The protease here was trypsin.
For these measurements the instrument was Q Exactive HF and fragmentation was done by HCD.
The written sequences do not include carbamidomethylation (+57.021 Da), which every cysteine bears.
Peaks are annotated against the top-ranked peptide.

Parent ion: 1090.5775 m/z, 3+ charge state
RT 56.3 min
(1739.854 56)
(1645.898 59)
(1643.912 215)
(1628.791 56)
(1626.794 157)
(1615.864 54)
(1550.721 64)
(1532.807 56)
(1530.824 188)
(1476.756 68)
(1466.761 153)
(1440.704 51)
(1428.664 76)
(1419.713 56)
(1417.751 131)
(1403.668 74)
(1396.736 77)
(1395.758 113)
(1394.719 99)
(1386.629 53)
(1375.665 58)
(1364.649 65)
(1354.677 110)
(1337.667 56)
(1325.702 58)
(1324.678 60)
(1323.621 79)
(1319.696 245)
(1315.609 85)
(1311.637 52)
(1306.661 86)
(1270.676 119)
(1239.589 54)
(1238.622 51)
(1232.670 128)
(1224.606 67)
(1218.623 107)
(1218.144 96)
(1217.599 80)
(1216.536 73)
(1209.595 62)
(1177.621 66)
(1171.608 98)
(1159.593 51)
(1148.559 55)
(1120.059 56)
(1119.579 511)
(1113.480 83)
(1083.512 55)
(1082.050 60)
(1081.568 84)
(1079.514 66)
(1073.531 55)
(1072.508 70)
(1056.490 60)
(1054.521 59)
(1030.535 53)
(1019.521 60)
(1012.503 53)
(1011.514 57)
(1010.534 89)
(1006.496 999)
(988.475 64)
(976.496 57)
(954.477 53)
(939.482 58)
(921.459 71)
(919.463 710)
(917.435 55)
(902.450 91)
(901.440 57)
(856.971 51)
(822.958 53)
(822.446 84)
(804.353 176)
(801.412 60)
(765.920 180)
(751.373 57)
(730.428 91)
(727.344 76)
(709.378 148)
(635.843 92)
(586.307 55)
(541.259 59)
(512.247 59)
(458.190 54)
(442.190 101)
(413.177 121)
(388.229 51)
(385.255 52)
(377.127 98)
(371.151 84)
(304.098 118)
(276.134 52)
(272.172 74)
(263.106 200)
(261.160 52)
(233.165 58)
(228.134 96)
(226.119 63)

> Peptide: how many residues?
Its length is 28 residues.

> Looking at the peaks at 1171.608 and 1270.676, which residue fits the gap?
The residue matching the gap of 99.068 is valine (V), residue mass 99.068.

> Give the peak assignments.
1006.50 [y9], 919.46 [y8], 1119.58 [y10], 1319.70 [y12], 1643.91 [b14], 1530.82 [b13], 765.92 [b13(2+)], 1626.79 [y14], 1466.76 [y13], 709.38 [b12(2+)], 1417.75 [b12], 1232.67 [y11], 1270.68 [b11], 442.19 [int PQTD], 1171.61 [b10], 635.84 [b11(2+)], 730.43 [b6], 1010.53 [b17-H2O(2+)], 988.48 [y9-H2O], 226.12 [int PQ], 1019.52 [b17(2+)], 541.26 [int PQTDV], 233.17 [int FL-CO], 751.37 [y6], 586.31 [b10(2+)], 261.16 [int FL], 388.23 [y3]

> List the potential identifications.
- LRPLSYPQTDVFLICFSLISPASFENVR, high, 99%

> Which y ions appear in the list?
y3, y6, y8, y9, y10, y11, y12, y13 and y14.

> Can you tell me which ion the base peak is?
The peak at m/z 1006.496 is assigned to y9, which represents the last 9 residues (SPASFENVR), charge 1+.

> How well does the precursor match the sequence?
Compared with the calculated m/z (1090.5724), the error amounts to +4.7 ppm.